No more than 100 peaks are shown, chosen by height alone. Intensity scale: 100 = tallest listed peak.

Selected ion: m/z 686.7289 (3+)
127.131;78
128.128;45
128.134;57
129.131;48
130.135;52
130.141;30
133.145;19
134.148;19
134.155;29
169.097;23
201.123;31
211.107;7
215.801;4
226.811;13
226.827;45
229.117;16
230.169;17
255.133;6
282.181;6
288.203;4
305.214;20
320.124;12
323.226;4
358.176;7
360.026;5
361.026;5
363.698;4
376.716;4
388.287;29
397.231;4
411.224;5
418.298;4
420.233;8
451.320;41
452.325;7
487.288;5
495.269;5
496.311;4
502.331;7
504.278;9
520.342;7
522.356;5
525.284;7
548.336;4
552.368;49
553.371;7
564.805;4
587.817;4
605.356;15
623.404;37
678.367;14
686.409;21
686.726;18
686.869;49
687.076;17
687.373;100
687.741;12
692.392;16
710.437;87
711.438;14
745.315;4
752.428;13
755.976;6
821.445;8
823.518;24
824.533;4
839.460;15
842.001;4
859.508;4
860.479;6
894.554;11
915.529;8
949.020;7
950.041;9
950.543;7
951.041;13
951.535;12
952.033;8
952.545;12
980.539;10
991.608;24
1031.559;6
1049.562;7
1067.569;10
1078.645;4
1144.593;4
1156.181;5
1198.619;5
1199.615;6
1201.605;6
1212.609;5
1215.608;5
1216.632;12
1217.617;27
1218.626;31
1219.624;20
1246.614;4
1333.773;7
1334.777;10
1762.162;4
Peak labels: y1 +K(+304.21) (451.32), y2 +T (552.37), y3 +A (623.40), y4 +S (710.44), y5 +I (823.52), y6 +A (894.55), y7 +P (991.61), y7(2+) (496.31), y8 +S (1078.65), y9(2+) +K(+304.21) (755.98), y11(2+) +GD (842.00), y12(2+) +F (915.53), b2 +EV (229.12), b6 (980.54), b7 +S (1067.57), b2-18 (211.11), b3-18 (358.18), b7-18 (1049.56), b7-18(2+) (525.28), b9-17 (1218.63), a2 (201.12), a6 (952.55), prec(3+) (686.73), internal PA (169.10), internal PAI (282.18), internal FGD (320.12), internal K(+304.21)S-18 (502.33), internal K(+304.21)S (520.34), internal DK(+304.21) (548.34), internal GDK(+304.21) (605.36), internal GDK(+304.21)S (692.39), internal FGDK(+304.21) (752.43), whole tag (305.21), tag reporter (127.13), tag reporter (128.13), tag reporter (128.13), tag reporter (129.13), tag reporter (130.14), tag reporter (130.14), tag reporter (133.15), tag reporter (134.15), tag reporter (134.16), y1 M+1 (452.33), y2 M+1 (553.37), y4 M+1 (711.44), b9-17 M+1 (1219.62)
Putative peptide: EVFGDK(+304.21)SPAISATK(+304.21)
Match confidence: 99%
Modified residues: a TMTpro tag on K6 and a TMTpro tag on K14 | Calculated monoisotopic mass: 2057.1654 Da | Precursor mass error: -0.3 ppm | Share of listed intensity explained: 62% | Measured neutral mass: 2057.165 Da | Order taken from the database: E1-V2, G4-D5

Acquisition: The protein sample was treated with trypsin for digestion. MS/MS acquired on Orbitrap Fusion Lumos.